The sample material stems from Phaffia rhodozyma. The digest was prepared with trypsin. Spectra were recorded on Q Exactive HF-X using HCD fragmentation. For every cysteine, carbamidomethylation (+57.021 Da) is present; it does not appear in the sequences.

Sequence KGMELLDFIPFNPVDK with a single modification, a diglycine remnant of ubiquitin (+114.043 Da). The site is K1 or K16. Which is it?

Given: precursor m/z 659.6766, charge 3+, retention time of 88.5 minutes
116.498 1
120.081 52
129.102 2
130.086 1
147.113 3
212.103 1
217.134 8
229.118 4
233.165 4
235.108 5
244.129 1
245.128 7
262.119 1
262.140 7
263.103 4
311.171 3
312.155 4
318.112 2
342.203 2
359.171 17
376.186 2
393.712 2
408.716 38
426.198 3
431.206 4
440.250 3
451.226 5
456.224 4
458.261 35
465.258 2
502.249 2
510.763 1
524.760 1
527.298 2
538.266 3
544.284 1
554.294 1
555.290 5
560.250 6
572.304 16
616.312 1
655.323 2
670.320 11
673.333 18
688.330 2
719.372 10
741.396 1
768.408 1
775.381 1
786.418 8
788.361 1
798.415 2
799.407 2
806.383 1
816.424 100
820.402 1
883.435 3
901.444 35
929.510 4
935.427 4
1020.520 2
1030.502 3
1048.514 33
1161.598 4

K1 is the modified position, so the peptide reads K[GG]GMELLDFIPFNPVDK. When tested against y7^2 at 408.716, y7 at 816.424 and b7 at 901.444, the placement at K1 holds and the placement at K16 does not.

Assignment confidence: secure, 99%
Fragment ions: 120.08 F immonium | 129.10 y1-18 | 130.09 y1-17 | 147.11 y1 | 212.10 int. NP | 217.13 int. PF-28 | 229.12 int. LD | 235.11 int. DF-28 | 244.13 y2-18 | 245.13 int. PF | 262.12 int. FN | 262.14 y2 | 263.10 int. DF | 311.17 int. NPV | 312.16 int. PVD | 318.11 int. GME | 342.20 int. LLD | 359.17 int. PFN | 376.19 int. LDF | 393.71 b6^2 | 408.72 y7^2 | 426.20 int. NPVD | 431.21 b3 | 440.25 y4-18 | 451.23 b7^2 | 456.22 int. PFNP | 458.26 y4 | 465.26 y8^2 | 524.76 b8^2 | 554.29 y5-18 | 555.29 int. PFNPV | 560.25 b4 | 572.30 y5 | 655.32 b5-18 | 670.32 int. PFNPVD | 673.33 b5 | 719.37 y6 | 768.41 b6-18 | 786.42 b6 | 798.42 y7-18 | 816.42 y7 | 883.44 b7-18 | 901.44 b7 | 929.51 y8 | 1020.52 a8 | 1030.50 b8-18 | 1048.51 b8 | 1161.60 b9